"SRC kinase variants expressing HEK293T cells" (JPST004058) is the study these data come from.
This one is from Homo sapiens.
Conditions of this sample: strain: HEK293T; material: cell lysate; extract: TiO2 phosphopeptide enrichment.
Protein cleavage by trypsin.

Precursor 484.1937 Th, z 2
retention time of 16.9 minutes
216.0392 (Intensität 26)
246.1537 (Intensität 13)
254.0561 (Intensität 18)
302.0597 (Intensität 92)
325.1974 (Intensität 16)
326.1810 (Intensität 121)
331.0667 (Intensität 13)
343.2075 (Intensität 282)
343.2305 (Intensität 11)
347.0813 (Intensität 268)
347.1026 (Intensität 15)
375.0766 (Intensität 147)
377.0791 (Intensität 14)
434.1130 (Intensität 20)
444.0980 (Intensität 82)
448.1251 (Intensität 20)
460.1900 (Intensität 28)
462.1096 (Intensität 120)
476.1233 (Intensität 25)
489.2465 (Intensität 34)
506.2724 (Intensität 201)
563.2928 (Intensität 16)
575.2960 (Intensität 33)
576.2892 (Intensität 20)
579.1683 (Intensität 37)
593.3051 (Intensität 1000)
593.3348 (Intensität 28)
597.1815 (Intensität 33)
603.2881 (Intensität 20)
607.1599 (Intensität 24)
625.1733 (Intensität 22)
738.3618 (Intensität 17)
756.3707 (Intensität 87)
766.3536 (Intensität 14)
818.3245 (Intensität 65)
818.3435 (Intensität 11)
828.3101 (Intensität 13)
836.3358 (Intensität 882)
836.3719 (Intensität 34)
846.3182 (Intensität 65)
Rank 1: MY(+79.97)SYPAR
Posterior probability: 99%
PTMs: phosphorylation on Y2
Elemental formula: C40H59N10O14PS
Error: +6.0 ppm
Explained intensity: 85%
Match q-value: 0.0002
Taxon: Homo sapiens
Observed mass: 966.373 Da
Stretches of unproven order: A6-R7
Ions assigned: 246.1537 y2+ | 325.1974 y3-H2O+ | 326.1810 y3-NH3+ | 331.0667 int(Y(+79.97)S) | 343.2075 y3+ | 347.0813 a2+ | 375.0766 b2+ | 434.1130 a3+ | 444.0980 b3-H2O+ | 462.1096 b3+ | 489.2465 y4-NH3+ | 506.2724 y4+ | 575.2960 y5-H2O+ | 593.3051 y5+ | 597.1815 a4+ | 607.1599 b4-H2O+ | 625.1733 b4+ | 818.3245 y6-H2O+ | 836.3358 y6+